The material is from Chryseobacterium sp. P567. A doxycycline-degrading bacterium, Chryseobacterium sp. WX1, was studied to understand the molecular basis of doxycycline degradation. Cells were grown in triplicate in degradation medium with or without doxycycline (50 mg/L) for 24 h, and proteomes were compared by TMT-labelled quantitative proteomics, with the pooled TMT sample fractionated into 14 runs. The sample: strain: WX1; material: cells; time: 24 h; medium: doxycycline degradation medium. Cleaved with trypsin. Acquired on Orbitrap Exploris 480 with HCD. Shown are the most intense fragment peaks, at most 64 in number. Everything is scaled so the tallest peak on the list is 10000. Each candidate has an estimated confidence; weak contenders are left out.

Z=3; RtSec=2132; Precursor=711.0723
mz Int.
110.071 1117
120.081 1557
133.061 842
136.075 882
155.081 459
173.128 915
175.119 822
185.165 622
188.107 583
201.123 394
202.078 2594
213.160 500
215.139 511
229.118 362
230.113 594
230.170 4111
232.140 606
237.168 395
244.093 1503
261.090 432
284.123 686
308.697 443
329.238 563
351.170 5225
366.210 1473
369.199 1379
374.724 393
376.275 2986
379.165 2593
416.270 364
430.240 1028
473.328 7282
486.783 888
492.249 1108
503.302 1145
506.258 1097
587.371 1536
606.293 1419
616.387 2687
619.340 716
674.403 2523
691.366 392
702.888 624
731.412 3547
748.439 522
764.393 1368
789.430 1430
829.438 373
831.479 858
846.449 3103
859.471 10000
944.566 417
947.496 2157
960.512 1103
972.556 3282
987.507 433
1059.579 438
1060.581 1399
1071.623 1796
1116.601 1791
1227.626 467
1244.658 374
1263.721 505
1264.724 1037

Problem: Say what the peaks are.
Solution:
ion	m/z
y1 +K(tmt)	376.275
y2 +P	473.328
y2++	237.168
y3 +N	587.371
y4 +S	674.403
y5 +N(deam)	789.430
y6 +G	846.449
y7 +T	947.496
y8 +I	1060.581
b1 +(tmt)-V	329.238
b2 +S	416.270
b3 +S	503.302
b4 +I	616.387
b5 +D	731.412
b6 +Q	859.471
b7 +I	972.556
b8 +V	1071.623
a6	831.479
a7	944.566
internal SI-CO	173.128
internal IV-CO	185.165
internal SI	201.123
internal IV	213.160
internal IT	215.139
internal ID	229.118
internal DQ	244.093
tag ion	230.170

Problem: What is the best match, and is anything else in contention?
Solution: (tmt)-VSSIDQIVITGN(deam)SNPK(tmt) [99%]

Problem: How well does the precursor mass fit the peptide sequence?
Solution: m/z calculated: 711.0719. Resulting error: +0.6 ppm.

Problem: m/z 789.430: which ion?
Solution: The ion at m/z 789.430 is y5, corresponding to the last 5 residues (NSNPK), charge 1+.